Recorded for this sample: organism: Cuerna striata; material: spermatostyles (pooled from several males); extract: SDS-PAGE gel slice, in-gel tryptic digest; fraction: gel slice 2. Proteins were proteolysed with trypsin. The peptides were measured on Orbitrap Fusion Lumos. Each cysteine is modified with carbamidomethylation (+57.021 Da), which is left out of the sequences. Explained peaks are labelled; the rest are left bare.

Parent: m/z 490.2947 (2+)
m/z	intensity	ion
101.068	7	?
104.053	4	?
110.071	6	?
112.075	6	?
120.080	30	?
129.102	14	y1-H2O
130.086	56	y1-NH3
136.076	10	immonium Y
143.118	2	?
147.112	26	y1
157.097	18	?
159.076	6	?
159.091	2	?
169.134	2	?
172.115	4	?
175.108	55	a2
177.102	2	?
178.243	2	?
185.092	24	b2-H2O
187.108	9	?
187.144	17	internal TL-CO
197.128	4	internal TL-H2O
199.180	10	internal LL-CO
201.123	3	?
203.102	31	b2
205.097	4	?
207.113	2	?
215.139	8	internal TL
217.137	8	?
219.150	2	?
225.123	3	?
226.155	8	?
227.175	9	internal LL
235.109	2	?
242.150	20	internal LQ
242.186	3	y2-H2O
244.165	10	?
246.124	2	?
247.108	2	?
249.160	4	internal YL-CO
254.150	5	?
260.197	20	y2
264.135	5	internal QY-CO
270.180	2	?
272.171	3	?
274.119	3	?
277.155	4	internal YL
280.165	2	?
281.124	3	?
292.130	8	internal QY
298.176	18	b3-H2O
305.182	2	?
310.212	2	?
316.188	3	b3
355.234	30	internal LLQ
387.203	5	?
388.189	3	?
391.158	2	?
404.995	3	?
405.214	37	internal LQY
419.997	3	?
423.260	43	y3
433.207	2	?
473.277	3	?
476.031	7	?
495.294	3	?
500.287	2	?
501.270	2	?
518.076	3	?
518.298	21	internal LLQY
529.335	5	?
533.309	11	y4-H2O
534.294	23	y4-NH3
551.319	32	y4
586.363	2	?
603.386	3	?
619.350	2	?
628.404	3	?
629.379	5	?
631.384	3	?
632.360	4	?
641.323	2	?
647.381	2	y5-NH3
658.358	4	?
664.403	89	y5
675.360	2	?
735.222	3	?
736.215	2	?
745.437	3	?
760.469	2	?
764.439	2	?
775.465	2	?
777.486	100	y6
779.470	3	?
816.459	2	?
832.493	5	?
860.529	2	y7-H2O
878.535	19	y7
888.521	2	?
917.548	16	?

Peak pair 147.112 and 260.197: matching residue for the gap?
Subtraction gives 113.085, which matches the residue mass of leucine or isoleucine (L/I) (113.084).

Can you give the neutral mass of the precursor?
978.575 Da, where the mass equals 2 times (m/z − 1.00728).

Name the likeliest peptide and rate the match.
TTLLQYLK (99%)

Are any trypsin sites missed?
It has none.

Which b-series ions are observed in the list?
b2 and b3.

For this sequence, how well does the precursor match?
The deviation from the calculated m/z of 490.2948 is -0.1 ppm.